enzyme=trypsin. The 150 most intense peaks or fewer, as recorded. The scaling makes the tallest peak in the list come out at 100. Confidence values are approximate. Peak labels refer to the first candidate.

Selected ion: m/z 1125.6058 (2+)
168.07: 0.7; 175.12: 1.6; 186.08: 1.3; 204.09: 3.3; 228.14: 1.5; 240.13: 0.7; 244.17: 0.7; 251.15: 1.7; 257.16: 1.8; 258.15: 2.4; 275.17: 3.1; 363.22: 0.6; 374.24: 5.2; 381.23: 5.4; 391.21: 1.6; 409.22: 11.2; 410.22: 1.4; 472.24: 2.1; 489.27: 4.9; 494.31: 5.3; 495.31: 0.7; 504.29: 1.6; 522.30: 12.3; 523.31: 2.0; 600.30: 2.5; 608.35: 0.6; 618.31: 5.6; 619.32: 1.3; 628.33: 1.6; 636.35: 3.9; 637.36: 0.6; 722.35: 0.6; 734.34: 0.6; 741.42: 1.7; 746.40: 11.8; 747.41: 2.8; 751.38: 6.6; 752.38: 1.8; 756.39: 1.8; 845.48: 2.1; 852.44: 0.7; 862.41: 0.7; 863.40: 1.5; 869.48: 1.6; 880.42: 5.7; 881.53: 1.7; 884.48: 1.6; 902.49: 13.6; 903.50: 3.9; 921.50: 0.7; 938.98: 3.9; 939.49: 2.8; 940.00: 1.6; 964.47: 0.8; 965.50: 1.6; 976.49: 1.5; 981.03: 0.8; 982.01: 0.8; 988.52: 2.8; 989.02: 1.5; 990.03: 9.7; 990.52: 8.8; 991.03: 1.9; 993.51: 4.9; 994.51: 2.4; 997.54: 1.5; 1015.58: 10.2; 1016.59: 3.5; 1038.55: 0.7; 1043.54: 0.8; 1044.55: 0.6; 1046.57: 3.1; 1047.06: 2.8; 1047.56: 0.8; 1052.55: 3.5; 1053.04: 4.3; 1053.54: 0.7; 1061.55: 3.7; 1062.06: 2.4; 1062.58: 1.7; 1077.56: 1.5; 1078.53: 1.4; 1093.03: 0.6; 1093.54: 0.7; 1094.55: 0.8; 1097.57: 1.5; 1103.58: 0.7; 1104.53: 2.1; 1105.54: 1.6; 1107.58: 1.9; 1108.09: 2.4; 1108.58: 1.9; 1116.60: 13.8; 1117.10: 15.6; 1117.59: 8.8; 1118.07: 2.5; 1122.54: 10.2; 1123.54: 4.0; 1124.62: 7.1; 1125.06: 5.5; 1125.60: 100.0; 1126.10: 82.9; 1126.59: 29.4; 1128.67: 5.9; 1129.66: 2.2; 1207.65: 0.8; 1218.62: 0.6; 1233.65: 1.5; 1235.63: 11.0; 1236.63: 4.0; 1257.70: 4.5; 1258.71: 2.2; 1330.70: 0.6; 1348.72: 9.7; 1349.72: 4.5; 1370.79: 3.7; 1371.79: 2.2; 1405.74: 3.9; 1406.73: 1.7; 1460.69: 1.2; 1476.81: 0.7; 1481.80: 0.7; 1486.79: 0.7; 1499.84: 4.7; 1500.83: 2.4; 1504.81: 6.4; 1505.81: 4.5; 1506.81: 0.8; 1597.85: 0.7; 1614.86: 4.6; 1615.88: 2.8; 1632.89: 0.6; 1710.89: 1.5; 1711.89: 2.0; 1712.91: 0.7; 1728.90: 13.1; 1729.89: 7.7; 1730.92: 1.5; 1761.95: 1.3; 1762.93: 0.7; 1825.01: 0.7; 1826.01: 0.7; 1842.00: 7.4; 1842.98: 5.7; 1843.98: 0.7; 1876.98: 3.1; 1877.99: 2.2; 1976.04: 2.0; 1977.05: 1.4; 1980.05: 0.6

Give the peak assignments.
275.17 y2 +QK; 374.24 y3 +V; 489.27 y4 +D; 618.31 y5 +E; 746.40 y6 +K; 845.48 y7 +V; 902.49 y8 +G; 1015.58 y9 +L; 1128.67 y10 +I; 1257.70 y11 +E; 1370.79 y12 +L; 1499.84 y13 +E; 1614.86 y14 +D; 1728.90 y15 +N; 1842.00 y16 +L; 921.50 y16(2+); 990.03 y17(2+) +H; 1046.57 y18(2+) +L; 409.22 b4; 522.30 b5 +L; 636.35 b6 +N; 751.38 b7 +D; 880.42 b8 +E; 993.51 b9 +L; 1122.54 b10 +E; 1235.63 b11 +I; 1348.72 b12 +L; 1405.74 b13 +G; 1504.81 b14 +V; 1632.89 b15 +K; 1761.95 b16 +E; 1876.98 b17 +D; 938.98 b17(2+); 1976.04 b18 +V; 988.52 b18(2+); 1052.55 b19(2+) +Q; 257.16 y2-H2O; 258.15 y2-NH3; 472.24 y4-NH3; 600.30 y5-H2O; 884.48 y8-H2O; 1481.80 y13-H2O; 741.42 y13-H2O(2+); 1597.85 y14-NH3; 1710.89 y15-H2O; 1711.89 y15-NH3; 981.03 y17-H2O(2+); 391.21 b4-H2O; 504.29 b5-H2O; 734.34 b7-NH3; 862.41 b8-H2O; 863.40 b8-NH3; 976.49 b9-NH3; 1104.53 b10-H2O; 1218.62 b11-NH3; 1330.70 b12-H2O; 1486.79 b14-H2O; 1615.88 b15-NH3; 1043.54 b19-H2O(2+); 244.17 a3; 381.23 a4; 494.31 a5; 608.35 a6; 1094.55 a10; 1476.81 a14; 1116.60 precursor-H2O(2+); 1125.60 precursor(2+); 228.14 internal LN; 251.15 internal LH; 410.22 b4+i; 495.31 a5+i; 523.31 b5+i; 619.32 y5+i; 637.36 b6+i; 747.41 y6+i; 752.38 b7+i; 903.50 y8+i; 939.49 b17(2+)+i; 940.00 b17(2+)+2i; 989.02 b18(2+)+i; 990.52 y17(2+)+i; 991.03 y17(2+)+2i; 994.51 b9+i; 1016.59 y9+i; 1047.06 y18(2+)+i; 1047.56 y18(2+)+2i; 1053.04 b19(2+)+i; 1053.54 b19(2+)+2i; 1105.54 b10-H2O+i; 1117.10 precursor-H2O(2+)+i; 1117.59 precursor-H2O(2+)+2i; 1123.54 b10+i; 1126.10 precursor(2+)+i; 1129.66 y10+i; 1236.63 b11+i; 1258.71 y11+i; 1349.72 b12+i; 1371.79 y12+i; 1406.73 b13+i; 1500.83 y13+i; 1505.81 b14+i; 1506.81 b14+2i; 1712.91 y15-NH3+i; 1877.99 b17+i; 1977.05 b18+i

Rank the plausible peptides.
1. GTLHLNDELEILGVKEDVQK: secure, 99%

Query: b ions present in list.
b4, b5, b6, b7, b8, b9, b10, b11, b12, b13, b14, b15, b16, b17, b18 and b19.

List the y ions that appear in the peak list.
y2, y3, y4, y5, y6, y7, y8, y9, y10, y11, y12, y13, y14, y15, y16, y17 and y18.

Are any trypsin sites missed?
1 missed: after K15.